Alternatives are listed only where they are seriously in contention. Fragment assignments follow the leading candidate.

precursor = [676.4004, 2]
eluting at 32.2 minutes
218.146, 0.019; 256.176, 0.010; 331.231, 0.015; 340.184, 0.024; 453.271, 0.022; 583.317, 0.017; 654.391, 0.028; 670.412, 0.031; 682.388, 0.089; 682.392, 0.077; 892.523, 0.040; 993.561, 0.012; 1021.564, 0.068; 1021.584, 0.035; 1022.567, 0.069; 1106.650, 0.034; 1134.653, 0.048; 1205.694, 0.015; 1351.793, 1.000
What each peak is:
m/z 218.146: y_2 +AK
m/z 331.231: y_3 +I
m/z 670.412: y_6 +PLE
m/z 256.176: b_2 +RV
m/z 583.317: b_5 +PET
m/z 682.388: b_6 +V
m/z 892.523: b_8 +PL
m/z 1021.564: b_9 +E
m/z 1134.653: b_10 +I
m/z 1205.694: b_11 +A
m/z 654.391: a_6
m/z 1106.650: a_10
m/z 1351.793: precursor
m/z 340.184: PLE internal
m/z 453.271: PLEI internal
m/z 1022.567: b_9+i
Putative peptide: RVPETVPLEIAK
Match confidence: near certain
PTMs: none
Calculated monoisotopic mass: 1350.7871 Da
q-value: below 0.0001
Observed mass: 1350.786 Da

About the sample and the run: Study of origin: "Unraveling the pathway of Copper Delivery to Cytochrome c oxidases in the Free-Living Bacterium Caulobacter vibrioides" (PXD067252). In terms of species, the sample is from Caulobacter vibrioides NA1000. Cleavage enzyme: trypsin. These spectra were measured on timsTOF Pro.